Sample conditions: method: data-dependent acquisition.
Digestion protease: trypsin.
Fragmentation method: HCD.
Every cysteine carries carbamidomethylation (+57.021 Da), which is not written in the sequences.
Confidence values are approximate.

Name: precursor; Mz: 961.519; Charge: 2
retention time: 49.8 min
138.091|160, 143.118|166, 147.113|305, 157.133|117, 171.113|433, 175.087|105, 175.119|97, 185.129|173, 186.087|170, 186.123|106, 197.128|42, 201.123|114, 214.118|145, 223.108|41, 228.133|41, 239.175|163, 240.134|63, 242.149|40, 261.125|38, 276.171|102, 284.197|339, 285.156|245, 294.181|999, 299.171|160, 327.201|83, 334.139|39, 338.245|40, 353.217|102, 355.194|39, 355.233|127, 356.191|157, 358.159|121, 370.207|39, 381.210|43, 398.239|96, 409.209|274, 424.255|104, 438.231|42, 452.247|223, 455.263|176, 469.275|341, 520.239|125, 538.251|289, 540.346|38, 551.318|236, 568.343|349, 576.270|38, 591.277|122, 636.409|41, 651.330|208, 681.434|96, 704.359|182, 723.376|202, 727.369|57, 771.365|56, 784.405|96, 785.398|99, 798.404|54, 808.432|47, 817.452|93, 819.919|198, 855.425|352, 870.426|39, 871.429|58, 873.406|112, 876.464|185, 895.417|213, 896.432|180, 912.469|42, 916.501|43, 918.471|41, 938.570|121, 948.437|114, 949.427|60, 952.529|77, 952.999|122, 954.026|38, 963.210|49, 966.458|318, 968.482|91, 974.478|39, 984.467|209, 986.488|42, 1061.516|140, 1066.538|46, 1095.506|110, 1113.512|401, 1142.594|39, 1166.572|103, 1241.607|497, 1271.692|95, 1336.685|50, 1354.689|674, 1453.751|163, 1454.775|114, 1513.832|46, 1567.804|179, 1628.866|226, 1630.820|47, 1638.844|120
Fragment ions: 143.118 = a2, 147.113 = y1, 157.133 = int. AI-CO, 171.113 = b2, 185.129 = int. AI, 186.087 = int. AN, 186.123 = int. NV-CO, 214.118 = int. NV, 276.171 = y2-H2O, 284.197 = b3, 285.156 = int. ANV, 294.181 = y2, 299.171 = int. IAN, 327.201 = int. NVL, 334.139 = int. EGF, 355.233 = b4, 358.159 = int. IED, 370.207 = int. AIAN, 398.239 = int. IANV, 409.209 = y3, 452.247 = b5-NH3, 469.275 = b5, 520.239 = y4-H2O, 538.251 = y4, 551.318 = b6-NH3, 568.343 = b6, 651.330 = y5, 681.434 = b7, 784.405 = y13²⁺, 798.404 = y6, 819.919 = y14²⁺, 855.425 = y7, 876.464 = y15²⁺, 938.570 = b9, 952.999 = parent-NH3²⁺, 966.458 = y8-H2O, 984.467 = y8, 1095.506 = y9-H2O, 1113.512 = y9, 1241.607 = y10, 1271.692 = b12, 1336.685 = y11-H2O, 1354.689 = y11, 1453.751 = y12, 1513.832 = b14, 1567.804 = y13, 1628.866 = b15, 1638.844 = y14
Rank 1: VAIANVLKEEGFIEDFK
Estimated probability: 99%
Also possible: none
Elemental formula: C89H140N20O27
Calculated monoisotopic mass: 1921.0197 Da
Intensity explained: 71%
Bond coverage: 15 of 16
Order not fixed by the main ion series: V1-A2